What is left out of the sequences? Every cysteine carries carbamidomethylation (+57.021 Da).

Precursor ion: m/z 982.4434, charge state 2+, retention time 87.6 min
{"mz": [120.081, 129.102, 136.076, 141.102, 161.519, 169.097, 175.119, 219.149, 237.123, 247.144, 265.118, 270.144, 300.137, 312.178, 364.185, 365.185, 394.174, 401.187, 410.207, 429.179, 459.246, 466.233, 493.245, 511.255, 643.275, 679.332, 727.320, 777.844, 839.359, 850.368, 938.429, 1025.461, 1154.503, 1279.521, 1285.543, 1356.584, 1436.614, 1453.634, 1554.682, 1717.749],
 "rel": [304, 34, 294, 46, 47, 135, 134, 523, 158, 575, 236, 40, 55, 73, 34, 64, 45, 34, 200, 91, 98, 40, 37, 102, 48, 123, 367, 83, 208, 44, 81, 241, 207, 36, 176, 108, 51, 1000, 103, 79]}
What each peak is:
  120.08 immonium F
  136.08 immonium Y
  141.10 internal PA-CO
  169.10 internal PA
  175.12 y1
  219.15 a2
  237.12 internal YT-CO
  247.14 b2
  265.12 internal YT
  270.14 internal TPA
  300.14 internal PAM
  312.18 y2
  364.19 internal VYT
  401.19 internal TPAM
  410.21 b3
  429.18 internal PAME
  459.25 y3
  493.25 b4-H2O
  511.26 b4
  643.28 y10^2
  727.32 y12^2
  777.84 y13^2
  839.36 y6
  850.37 y14-H2O^2
  938.43 y7
  1025.46 y8
  1154.50 y9
  1356.58 y11
  1436.61 y12-NH3
  1453.63 y12
  1554.68 y13
  1717.75 y14
Putative IDs:
1) FVYTPAMESVCGYFHR - 99%
PTMs: only the fixed ones
Monoisotopic mass: 1962.8757 Da
Mass error: -1.7 ppm
Bonds covered: 12 of 15
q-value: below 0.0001
Protein: Metalloproteinase inhibitor 1 (TIMP1, P01033)
Species: Homo sapiens
Precursor neutral mass: 1962.872 Da
Residues whose order the peaks leave open: F1-V2, C11-Y13

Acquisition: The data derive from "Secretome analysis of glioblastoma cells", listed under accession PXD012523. Organism(s): Homo sapiens. Recorded for this sample: strain: LN308 glioblastoma cell line; material: conditioned medium (secretome); medium: serum-free DMEM; extract: ethanol-precipitated proteins, tryptic digest. Protease for the digest: trypsin. Precursors were fragmented using HCD; instrument: Q Exactive.